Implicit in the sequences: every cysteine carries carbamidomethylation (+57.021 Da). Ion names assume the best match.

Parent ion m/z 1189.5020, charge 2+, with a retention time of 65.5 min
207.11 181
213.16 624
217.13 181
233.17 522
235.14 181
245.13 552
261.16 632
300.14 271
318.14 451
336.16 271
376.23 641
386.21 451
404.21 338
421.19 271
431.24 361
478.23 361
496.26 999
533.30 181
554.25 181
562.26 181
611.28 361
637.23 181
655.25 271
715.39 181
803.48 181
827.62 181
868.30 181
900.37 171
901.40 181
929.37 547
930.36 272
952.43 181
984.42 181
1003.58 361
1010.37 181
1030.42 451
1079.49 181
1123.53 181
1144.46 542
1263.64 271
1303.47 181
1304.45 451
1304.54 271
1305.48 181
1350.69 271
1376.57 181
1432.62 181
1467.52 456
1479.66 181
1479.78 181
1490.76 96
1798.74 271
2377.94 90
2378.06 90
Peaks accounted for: 233.17 (a2), 245.13 (y2-NH3), 261.16 (b2), 318.14 (internal FST-H2O), 336.16 (internal FST), 496.26 (y4), 611.28 (y5), 929.37 (y8), 1030.42 (y9), 1144.46 (y10), 1798.74 (y15)
First choice: IFSTMPFSYCNTGTCDYASR (prob. 0.90)
PTMs: only the fixed ones | Monoisotopic mass: 2376.9813 Da | From protein: Collagen IV NC1 domain-containing protein (A0A8K9Y0P5) | Position in protein: 427-446 | Taxon: Oncorhynchus mykiss | Precursor neutral mass: 2376.989 Da

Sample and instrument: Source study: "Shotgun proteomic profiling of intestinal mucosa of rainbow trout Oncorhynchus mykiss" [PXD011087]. The sample is from Oncorhynchus mykiss. Sample conditions: material: posterior intestinal mucosa; treatment: mock exposure (sterile tryptic soya broth); time: 3 days post exposure; extract: FASP tryptic digest. Digestion protease: trypsin. Recorded on TripleTOF 5600.